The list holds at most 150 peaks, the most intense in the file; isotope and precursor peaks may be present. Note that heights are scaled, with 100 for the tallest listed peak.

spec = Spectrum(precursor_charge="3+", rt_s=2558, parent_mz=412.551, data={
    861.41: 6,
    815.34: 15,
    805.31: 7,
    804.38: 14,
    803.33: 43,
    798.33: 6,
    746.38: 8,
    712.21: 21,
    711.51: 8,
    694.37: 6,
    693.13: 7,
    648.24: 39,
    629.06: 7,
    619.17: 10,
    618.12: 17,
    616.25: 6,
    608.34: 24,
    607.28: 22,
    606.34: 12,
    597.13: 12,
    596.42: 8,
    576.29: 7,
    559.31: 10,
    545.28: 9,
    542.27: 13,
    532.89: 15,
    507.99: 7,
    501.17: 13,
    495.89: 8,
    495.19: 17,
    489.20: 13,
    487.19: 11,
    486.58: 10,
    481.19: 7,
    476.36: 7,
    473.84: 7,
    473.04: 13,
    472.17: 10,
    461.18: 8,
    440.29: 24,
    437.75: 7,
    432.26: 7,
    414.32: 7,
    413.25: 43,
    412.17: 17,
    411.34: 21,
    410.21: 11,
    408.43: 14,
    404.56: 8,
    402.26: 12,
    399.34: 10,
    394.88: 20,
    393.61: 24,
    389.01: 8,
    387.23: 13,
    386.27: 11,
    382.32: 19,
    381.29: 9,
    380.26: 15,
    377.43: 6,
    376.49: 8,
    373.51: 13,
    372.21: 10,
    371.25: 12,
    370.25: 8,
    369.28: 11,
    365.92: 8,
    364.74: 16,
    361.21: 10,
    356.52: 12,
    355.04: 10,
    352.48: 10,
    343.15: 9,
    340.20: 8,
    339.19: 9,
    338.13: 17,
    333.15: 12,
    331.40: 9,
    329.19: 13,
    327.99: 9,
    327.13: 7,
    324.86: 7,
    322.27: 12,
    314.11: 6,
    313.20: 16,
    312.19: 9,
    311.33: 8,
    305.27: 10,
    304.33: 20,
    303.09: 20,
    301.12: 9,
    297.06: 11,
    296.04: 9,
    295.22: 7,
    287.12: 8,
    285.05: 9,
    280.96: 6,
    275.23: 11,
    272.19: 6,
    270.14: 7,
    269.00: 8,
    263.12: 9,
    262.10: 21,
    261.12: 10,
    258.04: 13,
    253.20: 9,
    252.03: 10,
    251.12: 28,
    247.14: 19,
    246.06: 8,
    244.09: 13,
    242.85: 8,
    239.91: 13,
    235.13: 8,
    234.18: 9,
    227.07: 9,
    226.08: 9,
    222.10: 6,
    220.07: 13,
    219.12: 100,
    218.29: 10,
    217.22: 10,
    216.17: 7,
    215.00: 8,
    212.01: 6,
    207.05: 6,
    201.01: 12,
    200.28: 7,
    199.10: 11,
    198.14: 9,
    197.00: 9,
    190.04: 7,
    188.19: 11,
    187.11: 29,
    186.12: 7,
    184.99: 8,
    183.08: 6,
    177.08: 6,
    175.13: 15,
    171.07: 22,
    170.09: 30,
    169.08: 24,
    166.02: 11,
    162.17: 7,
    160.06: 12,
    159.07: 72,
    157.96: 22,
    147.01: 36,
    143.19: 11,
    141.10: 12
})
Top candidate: FVWGKEQVDK, probability 99%
Modifications: none
Formula: C58H86N14O16
Calculated mass: 1234.6346 Da
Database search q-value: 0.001
From protein: Uncharacterized protein (HMPREF0389_00225, D6GRL9)
Precursor neutral mass: 1234.631 Da
Order not fixed by the main ion series: F1-V2, K5-E6
Ions assigned: 147.01 -> y1 +K, 262.10 -> y2 +D, 361.21 -> y3 +V, 489.20 -> y4 +Q, 746.38 -> y6 +KE, 803.33 -> y7 +G, 402.26 -> y7²⁺, 495.19 -> y8²⁺ +W, 247.14 -> b2 +FV, 219.12 -> a2, 545.28 -> b9²⁺ or y9²⁺, 618.12 -> y5 or b5, 159.07 -> Imm-W, 804.38 -> y7 13C

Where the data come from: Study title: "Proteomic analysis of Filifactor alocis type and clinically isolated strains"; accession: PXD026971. Taxonomy: Filifactor alocis. Recorded for this sample: material: cells; medium: fastidious anaerobe agar; time: 3 days; extract: tryptic digest (PreOmics iST). Digestion: trypsin. Spectra were acquired by HCD fragmentation; the instrument was Orbitrap Fusion. Fragments were measured at unit resolution, so match them within 0.5 m/z.